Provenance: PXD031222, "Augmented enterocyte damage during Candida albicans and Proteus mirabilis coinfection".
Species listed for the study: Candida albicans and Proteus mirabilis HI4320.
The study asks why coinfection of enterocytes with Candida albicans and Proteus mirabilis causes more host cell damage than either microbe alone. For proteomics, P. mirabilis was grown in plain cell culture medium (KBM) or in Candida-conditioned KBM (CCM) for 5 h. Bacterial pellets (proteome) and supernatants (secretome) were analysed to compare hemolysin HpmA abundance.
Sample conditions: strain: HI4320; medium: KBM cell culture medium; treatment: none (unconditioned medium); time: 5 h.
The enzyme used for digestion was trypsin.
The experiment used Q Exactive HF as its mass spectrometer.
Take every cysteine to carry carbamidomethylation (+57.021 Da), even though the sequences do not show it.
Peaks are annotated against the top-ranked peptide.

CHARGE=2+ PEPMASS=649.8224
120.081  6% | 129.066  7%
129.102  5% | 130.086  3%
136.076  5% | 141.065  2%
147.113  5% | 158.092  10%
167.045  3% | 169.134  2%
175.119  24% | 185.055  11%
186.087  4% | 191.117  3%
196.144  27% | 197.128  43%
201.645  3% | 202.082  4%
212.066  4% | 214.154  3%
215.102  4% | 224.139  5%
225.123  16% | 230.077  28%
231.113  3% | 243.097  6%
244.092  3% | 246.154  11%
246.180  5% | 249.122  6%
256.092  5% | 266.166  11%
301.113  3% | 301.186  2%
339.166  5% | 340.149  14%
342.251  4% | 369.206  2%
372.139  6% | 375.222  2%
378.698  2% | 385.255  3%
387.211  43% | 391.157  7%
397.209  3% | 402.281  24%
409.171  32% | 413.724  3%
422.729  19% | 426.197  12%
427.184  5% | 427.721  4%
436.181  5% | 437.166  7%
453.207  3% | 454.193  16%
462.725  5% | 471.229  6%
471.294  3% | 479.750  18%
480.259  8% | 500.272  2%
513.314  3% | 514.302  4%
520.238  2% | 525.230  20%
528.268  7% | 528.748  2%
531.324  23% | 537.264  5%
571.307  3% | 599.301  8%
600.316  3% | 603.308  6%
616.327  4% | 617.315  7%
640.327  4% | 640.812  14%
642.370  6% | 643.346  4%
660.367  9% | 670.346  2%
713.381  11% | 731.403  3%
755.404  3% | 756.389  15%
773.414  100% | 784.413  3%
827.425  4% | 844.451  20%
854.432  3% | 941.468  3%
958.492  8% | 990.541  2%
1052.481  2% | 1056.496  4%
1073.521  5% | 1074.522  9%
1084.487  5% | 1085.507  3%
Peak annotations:
y1+ +K 147.11
y2+ +V 246.18
y3+ +E 375.22
y6+ +PVA 642.37
b3+ +EFN 391.16
y1-H2O+ 129.10
y1-NH3+ 130.09
b8-NH3++ 454.19
a2+ 249.12
precursor-H2O++ 640.81
imm(F) 120.08
Proposed peptides:
1. EFNEHPVAEVK: 0.90
Mods: none
Elemental formula: C58H87N15O19
Monoisotopic mass: 1297.6303 Da
Precursor mass error: -0.0 ppm
Intensity explained: 8%
Cleavages seen: 5 of 10
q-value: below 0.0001
Protein: Aldehyde-alcohol dehydrogenase (adhE, B4EXR9)
Residues whose order the peaks leave open: E1-N3, E4-H5, P6-A8